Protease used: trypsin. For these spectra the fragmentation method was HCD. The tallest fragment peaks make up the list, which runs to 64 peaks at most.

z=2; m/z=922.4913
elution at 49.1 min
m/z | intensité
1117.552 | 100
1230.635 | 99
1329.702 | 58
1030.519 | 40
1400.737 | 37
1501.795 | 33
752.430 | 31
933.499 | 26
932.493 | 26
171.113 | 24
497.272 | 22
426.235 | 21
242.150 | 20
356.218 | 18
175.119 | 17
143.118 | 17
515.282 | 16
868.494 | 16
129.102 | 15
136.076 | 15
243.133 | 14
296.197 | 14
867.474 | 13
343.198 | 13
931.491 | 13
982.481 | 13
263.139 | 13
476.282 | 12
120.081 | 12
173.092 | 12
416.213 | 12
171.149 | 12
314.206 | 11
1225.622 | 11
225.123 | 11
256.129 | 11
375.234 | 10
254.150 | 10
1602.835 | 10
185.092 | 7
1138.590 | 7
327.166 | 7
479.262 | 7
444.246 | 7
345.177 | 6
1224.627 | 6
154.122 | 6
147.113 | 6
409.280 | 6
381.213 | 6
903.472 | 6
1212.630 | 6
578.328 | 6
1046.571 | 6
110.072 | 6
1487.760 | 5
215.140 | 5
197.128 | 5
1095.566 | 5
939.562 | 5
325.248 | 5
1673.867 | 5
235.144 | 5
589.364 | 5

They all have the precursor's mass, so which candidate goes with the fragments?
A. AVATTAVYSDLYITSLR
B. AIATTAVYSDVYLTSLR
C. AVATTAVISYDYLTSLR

Result: C, AVATTAVISYDYLTSLR. Matches among the b and y ions: 16 for A, 6 for B and 18 for C.

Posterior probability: 99%
Identified fragments:
136.076  imm. Y
143.118  a2
171.113  b2
173.092  AT internal
175.119  y1
197.128  LT-H2O internal
215.140  LT internal
242.150  b3
343.198  b4
345.177  ATTA internal
375.234  y3
426.235  b5-H2O
444.246  b5
476.282  y4
497.272  b6-H2O
515.282  b6
589.364  y5
752.430  y6
1030.519  y8
1117.552  y9
1212.630  y10-H2O
1230.635  y10
1329.702  y11
1400.737  y12
1501.795  y13
1602.835  y14
1673.867  y15